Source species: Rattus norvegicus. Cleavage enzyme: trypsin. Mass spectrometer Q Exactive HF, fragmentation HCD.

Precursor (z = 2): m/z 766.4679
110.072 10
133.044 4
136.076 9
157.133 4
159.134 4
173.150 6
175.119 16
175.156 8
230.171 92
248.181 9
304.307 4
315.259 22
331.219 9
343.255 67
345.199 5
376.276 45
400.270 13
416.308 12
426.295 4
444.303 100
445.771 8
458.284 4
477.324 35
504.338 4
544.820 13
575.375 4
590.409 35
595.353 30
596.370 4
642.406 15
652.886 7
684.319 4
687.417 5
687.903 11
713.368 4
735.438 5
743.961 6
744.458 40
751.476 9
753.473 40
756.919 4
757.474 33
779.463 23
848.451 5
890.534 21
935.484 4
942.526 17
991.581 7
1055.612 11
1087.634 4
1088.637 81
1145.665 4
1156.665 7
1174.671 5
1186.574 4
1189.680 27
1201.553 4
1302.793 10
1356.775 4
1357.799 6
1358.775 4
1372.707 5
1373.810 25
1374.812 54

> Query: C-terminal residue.
It is lysine (K).

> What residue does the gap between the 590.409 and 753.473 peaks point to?
The step is 163.064; tyrosine (Y) has residue mass 163.063 and matches it.

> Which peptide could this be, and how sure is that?
[+229.1629]-LTPTHYLTK[+229.1629], very strong, 99%

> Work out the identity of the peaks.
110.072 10 immonium H
133.044 4 n/a
136.076 9 immonium Y
157.133 4 n/a
159.134 4 n/a
173.150 6 n/a
175.119 16 n/a
175.156 8 n/a
230.171 92 intact tag
248.181 9 n/a
304.307 4 n/a
315.259 22 a(1)
331.219 9 n/a
343.255 67 b(1)
345.199 5 n/a
376.276 45 y(1)
400.270 13 n/a
416.308 12 a(2)
426.295 4 b(2)-H2O
444.303 100 b(2)
445.771 8 y(5)++
458.284 4 n/a
477.324 35 y(2)
504.338 4 n/a
544.820 13 y(7)++
575.375 4 n/a
590.409 35 y(3)
595.353 30 n/a
596.370 4 n/a
642.406 15 b(4)
652.886 7 n/a
684.319 4 n/a
687.417 5 n/a
687.903 11 n/a
713.368 4 int. PTHYLT
735.438 5 n/a
743.961 6 n/a
744.458 40 n/a
751.476 9 n/a
753.473 40 y(4)
756.919 4 n/a
757.474 33 n/a
779.463 23 b(5)
848.451 5 n/a
890.534 21 y(5)
935.484 4 n/a
942.526 17 b(6)
991.581 7 y(6)
1055.612 11 b(7)
1087.634 4 n/a
1088.637 81 y(7)
1145.665 4 n/a
1156.665 7 b(8)
1174.671 5 n/a
1186.574 4 n/a
1189.680 27 y(8)
1201.553 4 n/a
1302.793 10 n/a
1356.775 4 n/a
1357.799 6 n/a
1358.775 4 n/a
1372.707 5 n/a
1373.810 25 n/a
1374.812 54 n/a